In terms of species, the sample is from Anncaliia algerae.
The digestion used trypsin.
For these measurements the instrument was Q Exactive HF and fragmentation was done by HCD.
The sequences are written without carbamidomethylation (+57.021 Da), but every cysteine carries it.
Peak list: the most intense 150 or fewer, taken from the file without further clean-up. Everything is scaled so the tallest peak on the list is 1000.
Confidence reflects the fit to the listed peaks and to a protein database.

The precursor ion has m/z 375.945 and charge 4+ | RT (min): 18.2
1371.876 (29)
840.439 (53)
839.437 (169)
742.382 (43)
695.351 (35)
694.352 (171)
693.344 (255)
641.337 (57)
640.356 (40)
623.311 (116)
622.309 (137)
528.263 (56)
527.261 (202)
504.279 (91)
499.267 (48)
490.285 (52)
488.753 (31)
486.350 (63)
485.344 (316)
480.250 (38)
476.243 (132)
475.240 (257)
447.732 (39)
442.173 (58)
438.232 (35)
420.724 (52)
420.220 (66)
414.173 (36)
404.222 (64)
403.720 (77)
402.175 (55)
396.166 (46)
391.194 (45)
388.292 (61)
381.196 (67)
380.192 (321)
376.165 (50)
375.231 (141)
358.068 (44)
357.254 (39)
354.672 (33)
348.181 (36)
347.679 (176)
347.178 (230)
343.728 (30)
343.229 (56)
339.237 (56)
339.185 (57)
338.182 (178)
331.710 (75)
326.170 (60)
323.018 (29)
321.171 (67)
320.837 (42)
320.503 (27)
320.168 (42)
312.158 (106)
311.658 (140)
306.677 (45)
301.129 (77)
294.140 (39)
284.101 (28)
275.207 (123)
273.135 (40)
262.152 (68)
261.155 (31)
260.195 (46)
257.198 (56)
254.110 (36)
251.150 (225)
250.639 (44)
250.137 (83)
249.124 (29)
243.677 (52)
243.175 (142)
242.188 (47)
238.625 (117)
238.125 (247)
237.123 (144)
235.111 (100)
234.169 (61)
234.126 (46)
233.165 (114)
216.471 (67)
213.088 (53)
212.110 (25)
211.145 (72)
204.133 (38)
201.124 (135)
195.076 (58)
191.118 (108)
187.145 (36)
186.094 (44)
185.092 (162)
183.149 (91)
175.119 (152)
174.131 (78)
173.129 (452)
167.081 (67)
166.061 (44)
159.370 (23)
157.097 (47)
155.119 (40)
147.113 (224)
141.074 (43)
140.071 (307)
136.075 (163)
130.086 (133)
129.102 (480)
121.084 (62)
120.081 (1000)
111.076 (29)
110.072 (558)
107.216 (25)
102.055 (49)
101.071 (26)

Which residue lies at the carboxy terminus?
Arginine (R).

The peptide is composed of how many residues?
Number of residues: 12.

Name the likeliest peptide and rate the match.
{"FLTYHPTHLESR": 0.99}

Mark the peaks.
imm(E) = 102.06, imm(H) = 110.07, imm(H) iso1 = 111.08, imm(F) = 120.08, imm(F) iso1 = 121.08, imm(Y) = 136.08, y1 = 175.12, a2 = 233.17, b2 = 261.16, y2 = 262.15, y5++ = 321.17, y8+++ = 326.17, b6++ = 380.19, y3 = 391.19, TYH internal = 402.18, y7++ = 420.22, y7++ iso1 = 420.72, y8++ = 488.75, y4 = 504.28, y5 = 641.34, y6 = 742.38, y7 = 839.44, y7 iso1 = 840.44

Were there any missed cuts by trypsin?
None.

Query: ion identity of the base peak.
It is imm(F) at m/z 120.081: the immonium ion of phenylalanine.

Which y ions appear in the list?
y1, y2, y3, y4, y5, y6, y7 and y8.

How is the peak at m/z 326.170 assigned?
The peak at m/z 326.170 comes from y8+++, that is, the last 8 residues (HPTHLESR), charge 3+.